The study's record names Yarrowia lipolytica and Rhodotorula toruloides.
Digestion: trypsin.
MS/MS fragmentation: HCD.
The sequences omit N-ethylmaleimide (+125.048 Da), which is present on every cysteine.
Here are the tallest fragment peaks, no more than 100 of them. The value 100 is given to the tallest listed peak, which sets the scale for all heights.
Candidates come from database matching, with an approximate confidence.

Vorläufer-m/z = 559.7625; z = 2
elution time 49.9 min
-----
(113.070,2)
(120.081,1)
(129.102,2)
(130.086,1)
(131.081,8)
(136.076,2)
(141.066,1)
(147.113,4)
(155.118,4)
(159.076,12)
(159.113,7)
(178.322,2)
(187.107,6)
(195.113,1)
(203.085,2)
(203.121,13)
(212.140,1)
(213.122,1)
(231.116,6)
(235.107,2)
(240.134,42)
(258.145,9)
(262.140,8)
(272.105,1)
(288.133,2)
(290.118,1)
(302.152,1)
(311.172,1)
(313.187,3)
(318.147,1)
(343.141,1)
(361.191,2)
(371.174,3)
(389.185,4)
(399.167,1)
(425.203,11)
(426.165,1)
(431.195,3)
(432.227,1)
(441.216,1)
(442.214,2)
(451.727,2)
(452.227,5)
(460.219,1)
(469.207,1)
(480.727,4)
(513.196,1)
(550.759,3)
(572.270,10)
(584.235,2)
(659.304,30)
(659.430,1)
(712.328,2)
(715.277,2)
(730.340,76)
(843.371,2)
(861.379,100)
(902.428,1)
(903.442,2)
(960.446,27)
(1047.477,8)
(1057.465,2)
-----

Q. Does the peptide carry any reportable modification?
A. No, none.

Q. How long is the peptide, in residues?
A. The peptide is 10 residues long.

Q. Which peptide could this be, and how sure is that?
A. ASVMASFYDK (confidence 99%)

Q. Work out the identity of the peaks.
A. 120.081 -> imm. F, 129.102 -> y1-18, 130.086 -> y1-17, 131.081 -> a2, 136.076 -> imm. Y, 141.066 -> b2-18, 147.113 -> y1, 159.076 -> b2, 159.113 -> int(SV-28), 187.107 -> int(SV), 203.085 -> int(MA), 203.121 -> int(VM-28), 231.116 -> int(VM), 235.107 -> int(SF), 240.134 -> b3-18, 258.145 -> b3, 262.140 -> y2, 272.105 -> int(MAS-18), 290.118 -> int(MAS), 302.152 -> int(VMA), 318.147 -> int(SVM), 361.191 -> a4, 371.174 -> b4-18, 389.185 -> b4, 425.203 -> y3, 426.165 -> int(FYD), 431.195 -> y7^2, 432.227 -> a5, 442.214 -> b5-18, 460.219 -> b5, 469.207 -> int(ASFY), 480.727 -> y8^2, 513.196 -> int(SFYD), 550.759 -> parent-18^2, 572.270 -> y4, 659.304 -> y5, 712.328 -> y6-18, 730.340 -> y6, 843.371 -> y7-18, 861.379 -> y7, 960.446 -> y8, 1047.477 -> y9

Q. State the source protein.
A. Eukaryotic translation initiation factor 3 subunit A (TIF32, A0A511K8Y7, Rhodotorula toruloides), residues 250 to 259.

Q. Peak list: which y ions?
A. y1, y2, y3, y4, y5, y6, y7, y8 and y9.

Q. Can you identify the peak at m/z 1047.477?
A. m/z 1047.477 is identified as y9, representing the last 9 residues (SVMASFYDK), charge 1+.